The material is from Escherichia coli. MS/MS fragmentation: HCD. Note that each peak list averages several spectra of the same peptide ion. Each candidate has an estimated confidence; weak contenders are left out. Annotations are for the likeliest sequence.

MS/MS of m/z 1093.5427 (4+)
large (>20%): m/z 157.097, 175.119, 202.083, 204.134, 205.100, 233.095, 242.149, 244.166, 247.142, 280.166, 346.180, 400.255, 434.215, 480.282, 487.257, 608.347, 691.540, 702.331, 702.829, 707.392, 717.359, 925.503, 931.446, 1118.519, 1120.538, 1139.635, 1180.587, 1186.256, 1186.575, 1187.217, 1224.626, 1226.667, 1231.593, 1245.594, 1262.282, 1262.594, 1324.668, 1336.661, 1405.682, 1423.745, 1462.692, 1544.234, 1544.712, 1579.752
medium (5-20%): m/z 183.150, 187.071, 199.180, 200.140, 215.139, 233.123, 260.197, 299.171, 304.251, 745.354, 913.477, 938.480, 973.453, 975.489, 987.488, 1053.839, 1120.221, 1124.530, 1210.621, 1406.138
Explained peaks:
mz,ion
175.119,y1
205.100,a2
233.095,b2
299.171,NIA internal
346.180,b3
434.215,y3
702.331,y11²⁺
702.829,y11²⁺+i
1118.519,y9
1120.221,y28³⁺
1120.538,y28³⁺+i
1186.575,y30³⁺
1262.282,y32³⁺
1336.661,y22²⁺
1462.692,y24²⁺
1544.234,y25²⁺
1544.712,y25²⁺+i
1579.752,y26²⁺
Putative peptide: TMLLQNIAQSIAYN[Deamidated]HPDC[Carbamidomethyl]VLMVLLIDERPEEVTEMQR - highly likely
Elemental formula: C188H308N50O61S4
Matched intensity: 42%
Bonds covered: 13 of 36
Source protein: Transcription termination factor Rho (rho, P0AG30)
Position in protein: 185-221
Taxon: Escherichia coli
Order not fixed by the main ion series: T1-M2, L4-Q5, N6-I7, A8-Q9, S10-I11, N14-H15, P16-D26, E27-R28, P29-E34, M35-Q36